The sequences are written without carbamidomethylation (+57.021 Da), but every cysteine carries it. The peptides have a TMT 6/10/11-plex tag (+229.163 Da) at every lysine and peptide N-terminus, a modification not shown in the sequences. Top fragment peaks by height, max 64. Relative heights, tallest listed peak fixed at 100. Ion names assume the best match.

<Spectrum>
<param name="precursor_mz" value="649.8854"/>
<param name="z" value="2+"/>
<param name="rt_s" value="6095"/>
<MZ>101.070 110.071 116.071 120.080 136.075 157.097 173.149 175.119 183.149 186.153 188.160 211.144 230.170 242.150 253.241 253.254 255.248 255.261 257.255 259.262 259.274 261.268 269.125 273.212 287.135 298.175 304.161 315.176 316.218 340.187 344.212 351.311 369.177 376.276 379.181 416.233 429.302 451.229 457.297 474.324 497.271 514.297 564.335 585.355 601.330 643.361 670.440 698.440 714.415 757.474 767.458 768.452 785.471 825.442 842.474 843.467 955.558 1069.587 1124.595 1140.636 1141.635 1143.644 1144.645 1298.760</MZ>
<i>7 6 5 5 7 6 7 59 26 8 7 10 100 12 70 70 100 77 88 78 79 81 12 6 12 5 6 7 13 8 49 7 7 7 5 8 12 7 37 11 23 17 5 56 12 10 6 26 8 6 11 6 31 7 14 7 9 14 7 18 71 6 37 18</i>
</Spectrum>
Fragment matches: imm(Q) (101.070) | y1 (175.119) | whole tag (230.170) | y2-NH3 (287.135) | int LSP (298.175) | y2 (304.161) | a1 (316.218) | int PIE (340.187) | b1 (344.212) | a2 (429.302) | b2 (457.297) | y4-NH3 (497.271) | y4 (514.297) | b3 (585.355) | y5 (601.330) | a4 (670.440) | b4 (698.440) | y6 (714.415) | a5 (757.474) | b5-H2O (767.458) | b5-NH3 (768.452) | b5 (785.471) | y7-NH3 (825.442) | y7 (842.474) | y8 (955.558) | prec (1298.760)
Putative peptide: NIQLSPIER - 99%
Theoretical neutral mass: 1297.7557 Da; Error: +0.4 ppm; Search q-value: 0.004; Source protein: Ig-like domain-containing protein (MGAL_10B077175, A0A8B6EIJ7); Residues: 105-113

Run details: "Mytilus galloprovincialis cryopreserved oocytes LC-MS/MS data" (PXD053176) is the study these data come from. Organism: Mytilus galloprovincialis. Proteins were subjected to digestion with trypsin. The spectra were recorded on LTQ Orbitrap Elite.